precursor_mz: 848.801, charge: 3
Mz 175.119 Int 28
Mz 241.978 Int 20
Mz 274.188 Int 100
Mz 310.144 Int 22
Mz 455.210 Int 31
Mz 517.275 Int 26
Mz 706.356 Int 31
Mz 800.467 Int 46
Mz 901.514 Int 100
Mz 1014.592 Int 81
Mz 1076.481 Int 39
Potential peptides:
1) GGFKNTTPDELLSAVLTAVLQDVR - 0.90
Modified residues: none | Calculated monoisotopic mass: 2543.3595 Da | Intensity explained: 79% | Precursor neutral mass: 2543.381 Da
Ion assignments: 175.119 y1, 274.188 y2, 517.275 y4, 706.356 b7, 800.467 y7, 901.514 y8, 1014.592 y9

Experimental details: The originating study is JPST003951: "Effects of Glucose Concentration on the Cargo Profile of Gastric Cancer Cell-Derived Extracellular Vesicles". Derived from Mus musculus. Sample conditions: strain: GAN-KP gastric cancer cells; material: extracellular vesicles from conditioned medium. The sample was digested using trypsin. The peptides were measured on Q Exactive.